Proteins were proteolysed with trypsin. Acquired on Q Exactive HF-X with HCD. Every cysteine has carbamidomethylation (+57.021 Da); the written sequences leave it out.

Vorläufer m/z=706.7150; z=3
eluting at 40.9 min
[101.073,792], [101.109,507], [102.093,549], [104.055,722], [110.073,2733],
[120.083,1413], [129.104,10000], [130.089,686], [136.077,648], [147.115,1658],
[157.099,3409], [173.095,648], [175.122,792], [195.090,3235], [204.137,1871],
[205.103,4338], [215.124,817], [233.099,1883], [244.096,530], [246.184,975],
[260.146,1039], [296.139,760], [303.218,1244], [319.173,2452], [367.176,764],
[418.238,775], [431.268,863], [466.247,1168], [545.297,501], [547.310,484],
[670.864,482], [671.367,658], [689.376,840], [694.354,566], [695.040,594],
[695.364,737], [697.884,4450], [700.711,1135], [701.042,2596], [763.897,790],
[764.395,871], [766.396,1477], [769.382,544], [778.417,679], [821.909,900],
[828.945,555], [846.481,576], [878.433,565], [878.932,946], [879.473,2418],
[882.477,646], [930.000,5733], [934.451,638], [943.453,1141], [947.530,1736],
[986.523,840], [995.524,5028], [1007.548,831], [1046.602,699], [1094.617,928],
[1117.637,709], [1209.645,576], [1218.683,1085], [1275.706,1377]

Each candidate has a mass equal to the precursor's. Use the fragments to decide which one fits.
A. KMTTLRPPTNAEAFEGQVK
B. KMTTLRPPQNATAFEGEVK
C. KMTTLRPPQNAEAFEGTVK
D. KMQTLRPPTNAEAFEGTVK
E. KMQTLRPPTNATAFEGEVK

(A)

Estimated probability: 0.99
Ion assignments:
147.115  y1 +K
246.184  y2 +V
431.268  y4 +GQ
778.417  y7 +AFE
694.354  y13^2+
828.945  y15^2+ +LR
879.473  y16^2+ +T
930.000  y17^2+ +T
995.524  y18^2+ +M
260.146  b2 +KM
670.864  b12^2+
986.523  b18^2+
129.104  y1-H2O
130.089  y1-NH3
689.376  y6-H2O
763.897  y14-NH3^2+
101.109  a1
700.711  p-H2O^3+
701.042  p-NH3^3+
101.073  imm Q
104.055  imm M
120.083  imm F
671.367  b12^2+ M+1
764.395  y14-NH3^2+ M+1